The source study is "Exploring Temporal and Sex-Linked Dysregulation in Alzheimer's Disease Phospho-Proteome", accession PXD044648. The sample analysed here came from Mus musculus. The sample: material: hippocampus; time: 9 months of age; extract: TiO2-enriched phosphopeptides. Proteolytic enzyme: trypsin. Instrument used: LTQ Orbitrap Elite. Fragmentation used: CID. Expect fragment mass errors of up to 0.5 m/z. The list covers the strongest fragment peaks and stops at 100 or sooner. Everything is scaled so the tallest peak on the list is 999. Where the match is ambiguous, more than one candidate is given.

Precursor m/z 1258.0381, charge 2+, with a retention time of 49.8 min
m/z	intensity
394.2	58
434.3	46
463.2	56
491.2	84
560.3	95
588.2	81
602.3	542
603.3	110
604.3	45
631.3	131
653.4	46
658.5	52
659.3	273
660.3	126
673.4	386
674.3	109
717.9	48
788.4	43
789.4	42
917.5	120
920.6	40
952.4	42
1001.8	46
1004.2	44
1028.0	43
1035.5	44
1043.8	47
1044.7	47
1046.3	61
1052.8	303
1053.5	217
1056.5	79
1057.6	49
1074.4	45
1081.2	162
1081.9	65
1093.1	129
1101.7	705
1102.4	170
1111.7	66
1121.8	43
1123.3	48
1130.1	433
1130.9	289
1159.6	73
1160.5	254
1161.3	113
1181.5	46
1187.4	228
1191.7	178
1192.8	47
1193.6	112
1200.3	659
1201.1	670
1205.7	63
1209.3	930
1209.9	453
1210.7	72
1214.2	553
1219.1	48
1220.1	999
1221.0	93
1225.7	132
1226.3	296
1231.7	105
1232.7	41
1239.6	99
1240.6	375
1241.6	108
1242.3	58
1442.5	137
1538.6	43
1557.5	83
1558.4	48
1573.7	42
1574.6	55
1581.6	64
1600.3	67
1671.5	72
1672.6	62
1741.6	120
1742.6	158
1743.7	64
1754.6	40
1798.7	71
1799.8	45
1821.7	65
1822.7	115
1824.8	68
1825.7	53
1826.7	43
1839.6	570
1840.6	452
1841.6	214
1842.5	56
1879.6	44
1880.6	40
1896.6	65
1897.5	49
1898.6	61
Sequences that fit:
* QQGPPPAPANDS[Phospho]DNEEDAPASSLK: 99%
Modified residues: phosphorylation on S12
Monoisotopic mass: 2514.0548 Da
Bond coverage: 15 of 23
Protein: Protein TANC1 (Tanc1, Q0VGY8)
Precursor neutral mass: 2514.062 Da
Residues whose order the peaks leave open: P4-A7, P19-A20, S21-K24
Peak identities: 434.3 = y4, 602.3 = y6, 673.4 = y7, 788.4 = y8, 917.5 = y9, 1046.3 = y10, 1160.5 = y11, 1442.5 = y13, 1557.5 = y14, 1671.5 = y15, 1742.6 = y16, 1839.6 = y17, 1101.7 = y21^2+, 1130.1 = y22^2+, 1240.6 = b12, 1573.7 = y15-H3PO4, 1741.6 = y17-H3PO4, 1821.7 = y17-H2O, 1822.7 = y17-NH3, 1081.2 = y22-H3PO4^2+, 394.2 = b4-NH3, 491.2 = b5-NH3, 588.2 = b6-NH3, 659.3 = b7-NH3, 1056.5 = b11-NH3, 1581.6 = b15-NH3, 1896.6 = b18-NH3, 1052.8 = y20^2+ or y21-H3PO4^2+, 1209.3 = p-H3PO4^2+, 603.3 = y6 isotope, 660.3 = b7-NH3 isotope, 674.3 = y7 isotope, 1057.6 = b11-NH3 isotope, 1161.3 = y11 isotope, 1241.6 = b12 isotope, 1558.4 = y14 isotope, 1672.6 = y15 isotope, 1743.7 = y16 isotope, 1840.6 = y17 isotope, 1897.5 = b18-NH3 isotope